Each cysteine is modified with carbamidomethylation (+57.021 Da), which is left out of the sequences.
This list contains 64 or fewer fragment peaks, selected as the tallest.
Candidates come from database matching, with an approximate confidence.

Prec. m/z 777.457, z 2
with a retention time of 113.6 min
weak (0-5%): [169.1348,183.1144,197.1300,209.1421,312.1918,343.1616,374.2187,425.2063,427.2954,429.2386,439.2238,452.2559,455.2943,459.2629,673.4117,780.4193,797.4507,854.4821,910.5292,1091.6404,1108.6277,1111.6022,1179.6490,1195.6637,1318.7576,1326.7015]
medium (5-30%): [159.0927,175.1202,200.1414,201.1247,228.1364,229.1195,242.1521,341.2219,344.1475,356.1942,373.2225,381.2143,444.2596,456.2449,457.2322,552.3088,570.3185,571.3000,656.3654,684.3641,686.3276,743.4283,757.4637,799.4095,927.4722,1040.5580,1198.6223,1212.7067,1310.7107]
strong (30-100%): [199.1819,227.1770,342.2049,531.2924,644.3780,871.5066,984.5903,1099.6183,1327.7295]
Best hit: LIDLDINILSAPTR, 0.99
Modifications: none | Molecular formula: C69H120N18O22 | Calculated monoisotopic mass: 1552.8825 Da | Cleavages seen: 11 of 13 | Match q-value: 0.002 | Neutral mass: 1552.899 Da | Residues whose order the peaks leave open: P12-T13
Labelled peaks:
175.1202 y1
373.2225 y3
444.2596 y4
531.2924 y5
644.3780 y6
757.4637 y7
871.5066 y8
984.5903 y9
1099.6183 y10
1212.7067 y11
1327.7295 y12
227.1770 b2
342.2049 b3
455.2943 b4
570.3185 b5
797.4507 b7
910.5292 b8
356.1942 y3-17
854.4821 y8-17
1310.7107 y12-17
552.3088 b5-18
780.4193 b7-17
199.1819 a2
427.2954 a4
183.1144 LS-18 internal
200.1414 IN-28 internal
201.1247 LS internal
228.1364 IN internal
229.1195 ID internal
341.2219 INI internal
343.1616 DIN internal
344.1475 DLD internal
456.2449 LDIN internal
457.2322 IDLD internal

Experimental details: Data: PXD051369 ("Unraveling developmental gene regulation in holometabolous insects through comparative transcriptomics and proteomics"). The sample under study is from Bombyx mori. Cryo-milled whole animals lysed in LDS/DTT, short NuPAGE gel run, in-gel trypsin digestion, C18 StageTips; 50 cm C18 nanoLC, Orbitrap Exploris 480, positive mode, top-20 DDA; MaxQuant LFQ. Conditions of this sample: material: whole animal; time: egg, freshly laid (white); stage: egg. The sample was digested using trypsin. Instrument: Orbitrap Exploris 480, HCD.